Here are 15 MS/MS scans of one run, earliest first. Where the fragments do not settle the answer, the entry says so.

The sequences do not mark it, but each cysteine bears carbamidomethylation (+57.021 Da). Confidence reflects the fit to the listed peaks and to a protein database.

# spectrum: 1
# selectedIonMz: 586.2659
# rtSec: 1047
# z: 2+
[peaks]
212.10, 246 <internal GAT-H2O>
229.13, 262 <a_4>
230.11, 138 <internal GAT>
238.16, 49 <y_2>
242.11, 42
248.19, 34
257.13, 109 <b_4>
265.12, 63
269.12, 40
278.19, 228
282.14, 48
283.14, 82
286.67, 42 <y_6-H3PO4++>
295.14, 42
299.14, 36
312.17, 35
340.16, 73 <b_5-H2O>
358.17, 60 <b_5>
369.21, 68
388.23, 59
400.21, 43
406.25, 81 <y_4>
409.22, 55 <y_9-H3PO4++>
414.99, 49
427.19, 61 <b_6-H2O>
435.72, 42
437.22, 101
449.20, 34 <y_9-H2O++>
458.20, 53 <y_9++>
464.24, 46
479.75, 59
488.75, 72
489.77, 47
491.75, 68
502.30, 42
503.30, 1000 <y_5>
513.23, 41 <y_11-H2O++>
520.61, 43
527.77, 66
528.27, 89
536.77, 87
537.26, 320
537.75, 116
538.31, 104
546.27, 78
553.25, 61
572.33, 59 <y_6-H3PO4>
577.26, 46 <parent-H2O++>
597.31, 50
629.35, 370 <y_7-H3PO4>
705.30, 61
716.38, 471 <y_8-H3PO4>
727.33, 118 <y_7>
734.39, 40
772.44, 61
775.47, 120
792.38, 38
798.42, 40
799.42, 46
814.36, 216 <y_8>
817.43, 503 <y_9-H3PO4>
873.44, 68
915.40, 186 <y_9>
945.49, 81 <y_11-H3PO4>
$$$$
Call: GAGATSGS(+79.97)PPAGR(+6.02)
Match probability: 99%

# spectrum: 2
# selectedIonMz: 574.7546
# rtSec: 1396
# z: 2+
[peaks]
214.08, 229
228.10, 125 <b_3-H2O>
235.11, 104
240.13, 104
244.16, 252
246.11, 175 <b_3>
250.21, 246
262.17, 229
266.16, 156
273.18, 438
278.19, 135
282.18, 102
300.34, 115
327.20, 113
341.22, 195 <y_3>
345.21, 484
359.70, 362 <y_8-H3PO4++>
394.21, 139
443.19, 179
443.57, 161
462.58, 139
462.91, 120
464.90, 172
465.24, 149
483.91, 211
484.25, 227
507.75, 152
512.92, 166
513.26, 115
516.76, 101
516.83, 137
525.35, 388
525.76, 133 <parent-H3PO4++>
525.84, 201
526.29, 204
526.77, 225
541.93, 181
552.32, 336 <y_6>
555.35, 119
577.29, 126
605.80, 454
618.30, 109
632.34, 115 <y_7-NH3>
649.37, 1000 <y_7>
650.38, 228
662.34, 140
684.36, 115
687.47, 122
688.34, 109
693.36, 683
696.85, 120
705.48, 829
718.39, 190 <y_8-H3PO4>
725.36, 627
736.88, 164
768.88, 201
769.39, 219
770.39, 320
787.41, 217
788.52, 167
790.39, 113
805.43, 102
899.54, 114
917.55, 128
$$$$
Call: TGSSS(+79.97)PPGGPPK
Match probability: 80%
Next best: something unlisted - 20%

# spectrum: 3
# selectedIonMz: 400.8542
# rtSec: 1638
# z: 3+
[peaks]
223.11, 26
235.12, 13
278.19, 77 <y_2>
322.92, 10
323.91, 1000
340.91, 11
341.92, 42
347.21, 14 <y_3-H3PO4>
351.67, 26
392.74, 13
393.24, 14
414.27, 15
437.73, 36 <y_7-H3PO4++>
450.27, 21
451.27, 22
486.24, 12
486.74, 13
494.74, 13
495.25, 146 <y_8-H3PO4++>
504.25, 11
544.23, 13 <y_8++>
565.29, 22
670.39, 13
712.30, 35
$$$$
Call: IDR(+6.02)DSYS(+79.97)PR(+6.02)
Match probability: 85%
Next best: IDR(+6.02)DS(+79.97)YSPR(+6.02) - 10%

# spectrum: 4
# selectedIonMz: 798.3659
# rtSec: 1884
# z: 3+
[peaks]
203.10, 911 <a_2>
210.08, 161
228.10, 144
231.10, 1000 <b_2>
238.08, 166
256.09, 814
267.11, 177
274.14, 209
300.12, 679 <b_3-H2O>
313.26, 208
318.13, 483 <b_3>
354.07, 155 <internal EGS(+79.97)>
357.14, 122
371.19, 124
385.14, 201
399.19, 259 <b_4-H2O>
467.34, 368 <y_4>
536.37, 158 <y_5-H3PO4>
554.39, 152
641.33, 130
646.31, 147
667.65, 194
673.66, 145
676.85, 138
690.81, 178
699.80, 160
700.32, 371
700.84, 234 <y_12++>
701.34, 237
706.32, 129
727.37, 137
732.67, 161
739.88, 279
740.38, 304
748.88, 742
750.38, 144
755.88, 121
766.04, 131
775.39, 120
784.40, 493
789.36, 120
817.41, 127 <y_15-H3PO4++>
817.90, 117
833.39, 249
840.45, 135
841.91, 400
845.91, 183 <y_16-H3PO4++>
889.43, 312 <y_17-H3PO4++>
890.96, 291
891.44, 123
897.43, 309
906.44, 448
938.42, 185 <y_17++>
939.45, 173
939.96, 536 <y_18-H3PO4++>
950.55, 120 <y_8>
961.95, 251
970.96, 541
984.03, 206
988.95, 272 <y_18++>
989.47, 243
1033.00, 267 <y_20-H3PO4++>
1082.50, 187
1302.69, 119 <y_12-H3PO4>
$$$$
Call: TESVTSGPM(+15.99)SPEGS(+79.97)PSK(+4.03)S(+79.97)PSK(+4.03)K(+4.03)
Match probability: 80%
Next best: something unlisted - 20%

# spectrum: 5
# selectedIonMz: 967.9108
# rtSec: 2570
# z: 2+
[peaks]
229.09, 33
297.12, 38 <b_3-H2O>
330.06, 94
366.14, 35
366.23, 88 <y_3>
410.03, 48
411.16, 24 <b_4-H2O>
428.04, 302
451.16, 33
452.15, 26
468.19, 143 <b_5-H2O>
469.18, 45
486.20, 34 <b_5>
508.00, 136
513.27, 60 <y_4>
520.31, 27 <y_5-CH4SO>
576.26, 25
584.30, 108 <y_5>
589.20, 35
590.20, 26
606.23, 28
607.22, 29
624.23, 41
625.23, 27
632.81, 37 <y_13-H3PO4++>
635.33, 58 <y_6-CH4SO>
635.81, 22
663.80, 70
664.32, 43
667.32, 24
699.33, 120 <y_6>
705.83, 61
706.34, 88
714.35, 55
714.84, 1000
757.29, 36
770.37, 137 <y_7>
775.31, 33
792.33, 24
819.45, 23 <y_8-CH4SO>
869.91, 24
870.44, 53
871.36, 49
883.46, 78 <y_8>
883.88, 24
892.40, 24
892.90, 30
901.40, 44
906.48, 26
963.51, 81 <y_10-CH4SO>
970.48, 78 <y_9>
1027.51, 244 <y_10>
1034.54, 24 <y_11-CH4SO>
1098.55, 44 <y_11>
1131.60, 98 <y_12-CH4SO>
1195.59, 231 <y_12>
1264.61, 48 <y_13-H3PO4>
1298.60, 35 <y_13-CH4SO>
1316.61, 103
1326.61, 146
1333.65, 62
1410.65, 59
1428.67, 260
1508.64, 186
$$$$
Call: EANNGSS(+79.97)PAGSLADAM(+15.99)SQK(+4.03)
Match probability: 98%

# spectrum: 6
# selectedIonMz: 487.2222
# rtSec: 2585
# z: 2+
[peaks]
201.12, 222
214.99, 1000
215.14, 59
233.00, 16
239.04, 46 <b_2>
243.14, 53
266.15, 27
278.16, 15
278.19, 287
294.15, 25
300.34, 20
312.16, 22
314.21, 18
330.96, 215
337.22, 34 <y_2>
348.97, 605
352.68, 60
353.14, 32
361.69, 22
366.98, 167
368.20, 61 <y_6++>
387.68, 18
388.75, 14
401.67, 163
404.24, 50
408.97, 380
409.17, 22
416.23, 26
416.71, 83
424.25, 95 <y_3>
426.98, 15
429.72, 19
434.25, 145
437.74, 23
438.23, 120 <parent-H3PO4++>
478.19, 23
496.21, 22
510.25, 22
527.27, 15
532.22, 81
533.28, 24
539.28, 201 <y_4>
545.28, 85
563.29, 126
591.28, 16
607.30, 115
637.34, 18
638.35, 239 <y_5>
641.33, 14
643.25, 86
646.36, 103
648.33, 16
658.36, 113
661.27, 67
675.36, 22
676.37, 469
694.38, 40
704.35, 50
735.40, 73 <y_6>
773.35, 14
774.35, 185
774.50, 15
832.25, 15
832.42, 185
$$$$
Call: AS(+79.97)PVDSWK(+4.03)
Match probability: 70%
Next best: something unlisted - 30%

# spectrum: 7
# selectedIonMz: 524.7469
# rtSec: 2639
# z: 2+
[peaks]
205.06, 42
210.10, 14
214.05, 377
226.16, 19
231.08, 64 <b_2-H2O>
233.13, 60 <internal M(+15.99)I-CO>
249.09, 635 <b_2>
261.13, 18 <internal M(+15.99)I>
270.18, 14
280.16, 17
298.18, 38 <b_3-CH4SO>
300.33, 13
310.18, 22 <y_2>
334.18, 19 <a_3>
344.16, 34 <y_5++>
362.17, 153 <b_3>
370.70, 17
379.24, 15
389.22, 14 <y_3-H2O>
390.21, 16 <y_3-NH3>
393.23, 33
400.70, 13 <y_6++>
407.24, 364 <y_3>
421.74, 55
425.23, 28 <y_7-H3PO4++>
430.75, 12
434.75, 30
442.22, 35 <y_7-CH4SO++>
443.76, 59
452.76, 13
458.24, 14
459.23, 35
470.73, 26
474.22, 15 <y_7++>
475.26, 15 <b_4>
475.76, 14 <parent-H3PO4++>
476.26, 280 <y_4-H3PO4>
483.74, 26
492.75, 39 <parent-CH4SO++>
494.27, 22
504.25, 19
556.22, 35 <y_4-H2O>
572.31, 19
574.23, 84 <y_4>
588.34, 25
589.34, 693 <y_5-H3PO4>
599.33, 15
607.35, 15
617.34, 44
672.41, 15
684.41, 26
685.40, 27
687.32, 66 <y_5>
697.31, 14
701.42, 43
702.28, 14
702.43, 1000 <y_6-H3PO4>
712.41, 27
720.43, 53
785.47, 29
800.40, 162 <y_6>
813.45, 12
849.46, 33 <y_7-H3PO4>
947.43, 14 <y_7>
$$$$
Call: TM(+15.99)IIS(+79.97)PER(+6.02)
Match probability: 99%

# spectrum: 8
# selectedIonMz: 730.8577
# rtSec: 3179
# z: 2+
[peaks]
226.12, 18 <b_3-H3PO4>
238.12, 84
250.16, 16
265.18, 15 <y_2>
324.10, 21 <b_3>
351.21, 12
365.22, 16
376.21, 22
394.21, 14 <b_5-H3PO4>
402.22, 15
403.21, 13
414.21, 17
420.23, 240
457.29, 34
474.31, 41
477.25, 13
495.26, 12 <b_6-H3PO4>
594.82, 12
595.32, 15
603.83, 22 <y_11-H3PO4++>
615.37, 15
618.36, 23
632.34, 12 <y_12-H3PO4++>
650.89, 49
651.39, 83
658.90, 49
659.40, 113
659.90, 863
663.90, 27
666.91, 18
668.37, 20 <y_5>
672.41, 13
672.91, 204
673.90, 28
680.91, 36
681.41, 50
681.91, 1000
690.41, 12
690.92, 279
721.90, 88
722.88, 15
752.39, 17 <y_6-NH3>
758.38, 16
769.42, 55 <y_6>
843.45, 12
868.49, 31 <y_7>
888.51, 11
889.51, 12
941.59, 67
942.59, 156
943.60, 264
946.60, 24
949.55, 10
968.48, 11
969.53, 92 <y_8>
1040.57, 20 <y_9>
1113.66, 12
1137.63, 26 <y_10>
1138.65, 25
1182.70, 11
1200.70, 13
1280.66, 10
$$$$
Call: VGS(+79.97)PATVTFQQNK(+4.03)
Match probability: 90%

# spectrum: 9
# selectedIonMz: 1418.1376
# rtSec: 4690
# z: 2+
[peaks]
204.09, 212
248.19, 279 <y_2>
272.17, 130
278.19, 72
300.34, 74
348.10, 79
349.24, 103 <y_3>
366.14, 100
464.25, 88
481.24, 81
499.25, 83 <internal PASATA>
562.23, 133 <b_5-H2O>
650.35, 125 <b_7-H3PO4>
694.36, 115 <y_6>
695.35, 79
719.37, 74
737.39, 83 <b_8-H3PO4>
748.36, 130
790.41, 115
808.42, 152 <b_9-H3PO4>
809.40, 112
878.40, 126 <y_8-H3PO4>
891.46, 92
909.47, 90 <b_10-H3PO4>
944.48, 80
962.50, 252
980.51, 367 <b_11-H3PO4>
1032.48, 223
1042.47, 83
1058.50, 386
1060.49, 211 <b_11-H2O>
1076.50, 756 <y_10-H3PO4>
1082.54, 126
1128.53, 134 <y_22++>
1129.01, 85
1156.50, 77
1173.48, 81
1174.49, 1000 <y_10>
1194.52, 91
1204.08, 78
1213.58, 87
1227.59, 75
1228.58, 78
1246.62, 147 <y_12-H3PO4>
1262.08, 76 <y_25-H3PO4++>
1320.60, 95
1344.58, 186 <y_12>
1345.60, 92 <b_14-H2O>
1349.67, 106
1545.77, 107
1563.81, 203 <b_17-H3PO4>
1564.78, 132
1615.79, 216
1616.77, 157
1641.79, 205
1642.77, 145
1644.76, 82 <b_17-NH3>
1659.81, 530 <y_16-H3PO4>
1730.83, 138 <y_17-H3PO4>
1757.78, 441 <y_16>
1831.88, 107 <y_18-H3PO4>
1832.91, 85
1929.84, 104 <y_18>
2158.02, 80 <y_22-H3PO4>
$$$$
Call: TLS(+79.97)PTPASATAPTSQGIPTS(+79.97)DEESTPK(+4.03)
Match probability: 45%
Next best: TLS(+79.97)PTPASATAPTSQGIPTSDEES(+79.97)TPK(+4.03) - 20%; T(+79.97)LSPTPASATAPTSQGIPTS(+79.97)DEESTPK(+4.03) - 10%; TLSPT(+79.97)PASATAPTSQGIPTS(+79.97)DEESTPK(+4.03) - 5%; something unlisted - 20%

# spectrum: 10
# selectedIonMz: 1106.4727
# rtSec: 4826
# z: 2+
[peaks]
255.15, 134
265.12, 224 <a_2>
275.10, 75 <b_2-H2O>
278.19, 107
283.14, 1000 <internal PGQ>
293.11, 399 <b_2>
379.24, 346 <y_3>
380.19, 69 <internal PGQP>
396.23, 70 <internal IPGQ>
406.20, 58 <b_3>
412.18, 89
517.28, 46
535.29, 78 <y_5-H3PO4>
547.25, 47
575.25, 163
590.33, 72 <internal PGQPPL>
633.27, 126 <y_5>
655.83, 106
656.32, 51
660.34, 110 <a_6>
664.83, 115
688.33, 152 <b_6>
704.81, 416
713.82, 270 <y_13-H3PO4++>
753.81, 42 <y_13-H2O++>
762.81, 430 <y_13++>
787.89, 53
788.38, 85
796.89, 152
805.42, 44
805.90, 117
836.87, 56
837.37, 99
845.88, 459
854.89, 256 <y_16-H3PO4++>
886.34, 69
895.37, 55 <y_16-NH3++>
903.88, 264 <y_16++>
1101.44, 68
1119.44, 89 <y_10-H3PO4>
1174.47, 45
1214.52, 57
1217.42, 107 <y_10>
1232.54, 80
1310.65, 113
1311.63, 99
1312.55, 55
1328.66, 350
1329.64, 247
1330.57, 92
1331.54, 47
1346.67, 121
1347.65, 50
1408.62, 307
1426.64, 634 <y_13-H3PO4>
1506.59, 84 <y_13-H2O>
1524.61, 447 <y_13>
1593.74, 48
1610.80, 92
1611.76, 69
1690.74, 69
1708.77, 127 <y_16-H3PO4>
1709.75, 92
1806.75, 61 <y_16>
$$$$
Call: EYIPGQPPLSQS(+79.97)SDSS(+79.97)PTR(+6.02)
Match probability: 25%
Next best: EYIPGQPPLS(+79.97)QSSDSS(+79.97)PTR(+6.02) - 25%; EYIPGQPPLSQSS(+79.97)DSS(+79.97)PTR(+6.02) - 15%; EYIPGQPPLS(+79.97)QSSDS(+79.97)SPTR(+6.02) - 10%; something unlisted - 25%

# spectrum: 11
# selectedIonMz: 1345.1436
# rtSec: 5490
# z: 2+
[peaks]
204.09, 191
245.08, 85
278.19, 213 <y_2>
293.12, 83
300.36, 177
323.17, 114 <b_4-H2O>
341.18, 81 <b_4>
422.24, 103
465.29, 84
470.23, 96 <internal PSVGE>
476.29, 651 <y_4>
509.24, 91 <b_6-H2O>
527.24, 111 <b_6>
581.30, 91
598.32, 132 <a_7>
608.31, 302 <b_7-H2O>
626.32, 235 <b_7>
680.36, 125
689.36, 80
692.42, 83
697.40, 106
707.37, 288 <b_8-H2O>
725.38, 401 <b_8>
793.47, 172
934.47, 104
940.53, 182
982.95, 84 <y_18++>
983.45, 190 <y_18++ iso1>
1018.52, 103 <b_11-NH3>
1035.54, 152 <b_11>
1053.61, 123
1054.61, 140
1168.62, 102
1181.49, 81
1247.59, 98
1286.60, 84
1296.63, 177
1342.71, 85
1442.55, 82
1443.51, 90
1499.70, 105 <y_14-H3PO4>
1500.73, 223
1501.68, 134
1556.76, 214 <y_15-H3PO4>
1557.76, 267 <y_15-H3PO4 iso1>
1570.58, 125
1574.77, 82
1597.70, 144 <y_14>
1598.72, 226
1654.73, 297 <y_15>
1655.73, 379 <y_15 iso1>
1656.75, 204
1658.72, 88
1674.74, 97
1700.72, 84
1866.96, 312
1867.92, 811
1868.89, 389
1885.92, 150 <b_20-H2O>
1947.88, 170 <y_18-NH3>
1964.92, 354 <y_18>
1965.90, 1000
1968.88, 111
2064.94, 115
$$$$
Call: GPSVGEVVPNVGPPEGAVTCET(+79.97)PTPR(+6.02)
Match probability: 60%
Next best: GPSVGEVVPNVGPPEGAVT(+79.97)CETPTPR(+6.02) - 25%

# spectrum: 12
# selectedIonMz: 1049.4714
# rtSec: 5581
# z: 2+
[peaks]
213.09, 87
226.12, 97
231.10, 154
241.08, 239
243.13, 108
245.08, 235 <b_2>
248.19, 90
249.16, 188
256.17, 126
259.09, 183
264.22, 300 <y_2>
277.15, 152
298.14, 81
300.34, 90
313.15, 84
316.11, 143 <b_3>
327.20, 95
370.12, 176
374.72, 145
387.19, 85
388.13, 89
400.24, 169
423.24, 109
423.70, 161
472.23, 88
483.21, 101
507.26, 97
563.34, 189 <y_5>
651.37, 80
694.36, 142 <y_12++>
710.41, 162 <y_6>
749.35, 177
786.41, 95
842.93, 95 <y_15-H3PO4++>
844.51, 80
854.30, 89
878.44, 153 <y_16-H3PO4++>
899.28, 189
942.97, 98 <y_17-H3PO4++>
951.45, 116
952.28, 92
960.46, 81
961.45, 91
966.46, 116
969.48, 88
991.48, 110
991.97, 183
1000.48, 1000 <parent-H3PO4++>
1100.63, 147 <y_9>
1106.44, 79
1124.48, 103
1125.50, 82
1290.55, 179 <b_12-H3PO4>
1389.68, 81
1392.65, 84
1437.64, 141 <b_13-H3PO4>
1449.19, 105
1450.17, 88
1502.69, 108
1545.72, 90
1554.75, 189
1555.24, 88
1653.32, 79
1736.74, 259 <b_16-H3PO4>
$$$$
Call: DEALS(+79.97)DGDDLR(+6.02)DFPSDLK(+4.03)
Match probability: 90%

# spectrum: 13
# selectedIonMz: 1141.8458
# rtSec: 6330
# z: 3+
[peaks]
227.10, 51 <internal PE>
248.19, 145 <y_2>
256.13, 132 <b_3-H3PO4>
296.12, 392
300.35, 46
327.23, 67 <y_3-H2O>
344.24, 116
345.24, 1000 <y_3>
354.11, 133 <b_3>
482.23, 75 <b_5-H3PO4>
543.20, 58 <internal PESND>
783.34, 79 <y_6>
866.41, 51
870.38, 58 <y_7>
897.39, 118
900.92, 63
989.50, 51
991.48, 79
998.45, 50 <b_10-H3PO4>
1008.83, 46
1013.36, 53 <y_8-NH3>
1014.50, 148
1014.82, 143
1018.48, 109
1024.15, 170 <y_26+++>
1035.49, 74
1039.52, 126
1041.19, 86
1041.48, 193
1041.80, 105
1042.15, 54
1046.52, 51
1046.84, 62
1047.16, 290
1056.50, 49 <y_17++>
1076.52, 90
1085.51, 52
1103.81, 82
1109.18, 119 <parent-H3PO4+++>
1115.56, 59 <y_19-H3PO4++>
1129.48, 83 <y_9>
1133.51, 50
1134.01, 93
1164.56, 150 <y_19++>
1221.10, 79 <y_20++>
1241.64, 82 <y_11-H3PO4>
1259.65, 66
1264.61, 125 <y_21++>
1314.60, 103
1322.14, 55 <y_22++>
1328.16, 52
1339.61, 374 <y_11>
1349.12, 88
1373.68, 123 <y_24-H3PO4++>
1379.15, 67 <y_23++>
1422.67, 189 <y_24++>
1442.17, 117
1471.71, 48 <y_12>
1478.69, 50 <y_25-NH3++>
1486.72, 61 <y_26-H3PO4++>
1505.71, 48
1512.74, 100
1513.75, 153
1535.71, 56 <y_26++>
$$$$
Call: SVS(+79.97)PESNDSISEELNHFK(+4.03)PIVCSPCT(+79.97)PPK(+4.03)
Match probability: 50%
Next best: S(+79.97)VSPESNDSISEELNHFK(+4.03)PIVCSPCT(+79.97)PPK(+4.03) - 25%; SVS(+79.97)PESNDSISEELNHFK(+4.03)PIVCS(+79.97)PCTPPK(+4.03) - 15%; S(+79.97)VSPESNDSISEELNHFK(+4.03)PIVCS(+79.97)PCTPPK(+4.03) - 10%

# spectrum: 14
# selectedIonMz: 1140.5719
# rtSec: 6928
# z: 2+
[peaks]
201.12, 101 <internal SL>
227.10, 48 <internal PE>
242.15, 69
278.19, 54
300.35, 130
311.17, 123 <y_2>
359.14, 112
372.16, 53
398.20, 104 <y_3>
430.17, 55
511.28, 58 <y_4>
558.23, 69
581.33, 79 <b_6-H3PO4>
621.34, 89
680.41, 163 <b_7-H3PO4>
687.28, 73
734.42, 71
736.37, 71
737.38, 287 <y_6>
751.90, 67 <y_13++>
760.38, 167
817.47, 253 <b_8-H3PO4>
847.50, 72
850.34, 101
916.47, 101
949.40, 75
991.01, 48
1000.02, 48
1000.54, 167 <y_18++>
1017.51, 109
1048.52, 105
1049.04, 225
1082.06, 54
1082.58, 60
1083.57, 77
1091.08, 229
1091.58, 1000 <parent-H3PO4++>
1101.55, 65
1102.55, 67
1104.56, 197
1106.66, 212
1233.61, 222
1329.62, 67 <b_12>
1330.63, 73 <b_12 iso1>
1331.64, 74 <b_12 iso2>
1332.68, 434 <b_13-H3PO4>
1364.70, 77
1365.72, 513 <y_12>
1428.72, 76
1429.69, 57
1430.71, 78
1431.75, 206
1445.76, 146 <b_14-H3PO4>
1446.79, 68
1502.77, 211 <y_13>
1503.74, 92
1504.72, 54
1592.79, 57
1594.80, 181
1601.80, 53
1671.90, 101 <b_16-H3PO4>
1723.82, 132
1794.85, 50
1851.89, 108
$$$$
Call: LS(+79.97)PTSLVHPVMSTLPELSCK(+4.03)
Match probability: 80%
Next best: LSPTS(+79.97)LVHPVMSTLPELSCK(+4.03) - 10%; LSPT(+79.97)SLVHPVMSTLPELSCK(+4.03) - 5%

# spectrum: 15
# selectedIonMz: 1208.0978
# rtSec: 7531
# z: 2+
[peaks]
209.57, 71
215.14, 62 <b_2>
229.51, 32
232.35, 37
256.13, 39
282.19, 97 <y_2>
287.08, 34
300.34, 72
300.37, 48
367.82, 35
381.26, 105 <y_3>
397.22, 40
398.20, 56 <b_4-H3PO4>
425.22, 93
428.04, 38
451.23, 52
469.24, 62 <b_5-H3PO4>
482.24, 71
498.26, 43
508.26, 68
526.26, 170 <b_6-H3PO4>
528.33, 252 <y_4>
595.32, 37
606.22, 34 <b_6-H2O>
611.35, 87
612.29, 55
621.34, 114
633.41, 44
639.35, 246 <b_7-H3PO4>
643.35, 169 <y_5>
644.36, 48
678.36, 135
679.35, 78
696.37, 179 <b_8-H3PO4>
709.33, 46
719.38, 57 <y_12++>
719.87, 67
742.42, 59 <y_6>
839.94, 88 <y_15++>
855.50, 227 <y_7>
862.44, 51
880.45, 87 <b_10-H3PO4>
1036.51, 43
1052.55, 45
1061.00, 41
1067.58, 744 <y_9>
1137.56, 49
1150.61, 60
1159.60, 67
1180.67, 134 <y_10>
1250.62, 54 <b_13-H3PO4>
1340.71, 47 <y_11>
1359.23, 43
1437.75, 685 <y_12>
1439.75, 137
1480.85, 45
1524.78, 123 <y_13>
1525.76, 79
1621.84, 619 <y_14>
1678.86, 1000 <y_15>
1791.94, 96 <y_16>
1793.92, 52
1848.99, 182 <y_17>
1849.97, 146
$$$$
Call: TINS(+79.97)AGLGPSPCLPDLVDFVTR(+6.02)
Match probability: 95%
Next best: T(+79.97)INSAGLGPSPCLPDLVDFVTR(+6.02) - 5%

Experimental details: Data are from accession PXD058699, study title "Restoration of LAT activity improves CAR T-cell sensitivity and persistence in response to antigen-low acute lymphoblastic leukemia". Species of origin: Homo sapiens. Sample conditions: strain: Jurkat (CD22BBz CAR clone) co-incubated with NALM6; material: cells; time: 15 min co-incubation; extract: phosphopeptides (TiO2 and Fe-NTA enrichment); fraction: high pH fraction 11. Enzyme: trypsin. Instrument: Q Exactive HF-X, HCD.